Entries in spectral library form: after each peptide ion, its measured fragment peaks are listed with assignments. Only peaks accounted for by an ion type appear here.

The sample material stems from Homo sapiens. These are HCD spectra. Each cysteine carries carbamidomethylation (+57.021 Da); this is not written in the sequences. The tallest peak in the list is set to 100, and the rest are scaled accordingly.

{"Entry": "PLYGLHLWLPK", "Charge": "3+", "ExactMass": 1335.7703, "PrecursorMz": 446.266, "mz_values": [244.166,183.150,110.072,129.103,136.076,147.113,226.156,159.092,341.190,211.145,563.826,397.241,656.415,681.373,249.160,794.456,963.580,550.315,516.320,793.474,130.087,357.250,543.331,431.230,251.151,300.172,471.236,334.177,421.257,482.294,544.314,308.172,490.773,437.231,397.730,620.367,272.177,227.140,277.155,221.093,653.378,980.540,223.156,453.783,766.461,1126.642], "intensity_values": [100,68,56,28,26,24,23,23,21,19,17,15,15,15,13,13,11,11,11,11,10,10,10,10,9,9,8,8,8,7,7,7,6,6,5,5,5,5,5,4,4,4,3,3,3,3], "ann": ["y2","a2","immonium H","y1-H2O","immonium Y","y1","y2-H2O","immonium W","b6²⁺","b2","y9²⁺","y6²⁺","y5","b6","internal-LY-CO","b7","y8","internal-LHLW","a5","y6","y1-NH3","y3","y4","b4","internal-LH","internal-LW","internal-YGLH","internal-LYG","internal-GLHL","y8²⁺","b5","internal-GLH","b8²⁺","internal-HLW","b7²⁺","y10²⁺","internal-LW-CO","y2-NH3","internal-LY","internal-YG","a6","b8","internal-LH-CO","y7²⁺","a7","y9"]}
P(correct): 99%